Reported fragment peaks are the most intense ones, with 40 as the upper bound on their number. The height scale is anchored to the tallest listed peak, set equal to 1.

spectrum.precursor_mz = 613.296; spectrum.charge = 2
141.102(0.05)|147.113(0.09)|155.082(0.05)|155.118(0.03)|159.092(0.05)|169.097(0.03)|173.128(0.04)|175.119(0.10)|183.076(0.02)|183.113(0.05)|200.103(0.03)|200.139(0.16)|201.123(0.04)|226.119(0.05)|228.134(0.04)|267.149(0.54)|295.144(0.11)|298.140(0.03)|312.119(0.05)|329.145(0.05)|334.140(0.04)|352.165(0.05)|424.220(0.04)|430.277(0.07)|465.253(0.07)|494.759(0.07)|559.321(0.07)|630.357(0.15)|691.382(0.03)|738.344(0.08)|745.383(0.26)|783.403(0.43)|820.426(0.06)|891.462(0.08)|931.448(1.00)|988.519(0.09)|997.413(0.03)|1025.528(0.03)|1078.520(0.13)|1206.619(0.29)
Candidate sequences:
1) FFGEDAEIAAR: 99%
Monoisotopic mass: 1224.5775 Da
Matched intensity: 54%
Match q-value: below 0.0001
Observed mass: 1224.577 Da
Residues whose order the peaks leave open: I8-A10
Ion assignments: 175.119 is y1, 267.149 is a2, 295.144 is b2, 334.140 is int. FGE, 352.165 is b3, 430.277 is y4, 559.321 is y5, 630.357 is y6, 745.383 is y7, 931.448 is y9, 1078.520 is y10

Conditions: The sample was sourced from Mus musculus. Recorded for this sample: material: RNA pull-down eluate from differentiated neuronal cell lysate; extract: desthiobiotinylated RNA affinity purification. Digestion enzyme: trypsin. Recorded on Q Exactive HF. Fragment m/z values are singly charged equivalents where a charge could be assigned, and as recorded otherwise.